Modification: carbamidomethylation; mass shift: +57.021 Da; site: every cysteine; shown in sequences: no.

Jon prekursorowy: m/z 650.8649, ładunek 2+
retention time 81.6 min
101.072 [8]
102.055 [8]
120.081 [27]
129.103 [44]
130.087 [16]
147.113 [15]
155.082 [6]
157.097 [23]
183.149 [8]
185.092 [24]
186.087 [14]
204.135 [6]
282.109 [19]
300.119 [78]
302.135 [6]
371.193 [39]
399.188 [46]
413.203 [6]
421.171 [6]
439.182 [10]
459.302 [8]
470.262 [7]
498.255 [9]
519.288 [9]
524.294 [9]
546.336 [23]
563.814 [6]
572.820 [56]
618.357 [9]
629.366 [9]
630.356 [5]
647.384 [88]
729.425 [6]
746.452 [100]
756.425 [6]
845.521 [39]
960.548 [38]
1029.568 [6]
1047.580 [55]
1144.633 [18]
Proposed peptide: (carb)-LPSDVVTSVRGK
Estimated confidence: strong
Elemental formula: C55H97N17O19; Precursor error: +0.4 ppm; Intensity explained: 81%; Bond coverage: 10 of 11; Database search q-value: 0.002; Protein: Ornithine aminotransferase, mitochondrial (Oat, P29758); Residues: 363-374; Neutral mass: 1299.715 Da; Stretches of unproven order: V9-R10
Interpreted peaks:
| m/z | ion |
|---|---|
| 147.113 | y1 |
| 204.135 | y2 |
| 459.302 | y4 |
| 546.336 | y5 |
| 647.384 | y6 |
| 746.452 | y7 |
| 845.521 | y8 |
| 960.548 | y9 |
| 1047.580 | y10 |
| 524.294 | y10²⁺ |
| 1144.633 | y11 |
| 572.820 | y11²⁺ |
| 157.097 | b1 |
| 130.087 | y1-NH3 |
| 630.356 | y6-NH3 |
| 729.425 | y7-NH3 |
| 1029.568 | y10-H2O |
| 563.814 | y11-H2O²⁺ |
| 129.103 | a1 |
| 185.092 | PS internal |
| 282.109 | PSD-H2O internal |
| 300.119 | PSD internal |
| 302.135 | SDV internal |
| 399.188 | PSDV internal |
| 498.255 | PSDVV internal |

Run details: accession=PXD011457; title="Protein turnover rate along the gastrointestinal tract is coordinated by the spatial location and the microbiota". In terms of species, the sample is from Mus musculus. Epithelial cells were lysed in boiling SDS buffer, digested with LysC by FASP and fractionated by SAX into pH fractions. Mucus samples were prepared by FASP with guanidinium chloride. Analysis was by nanoLC-MS/MS on a Q Exactive. Experimental condition: fraction: SAX fraction pH 11. Precursor fragmentation: HCD.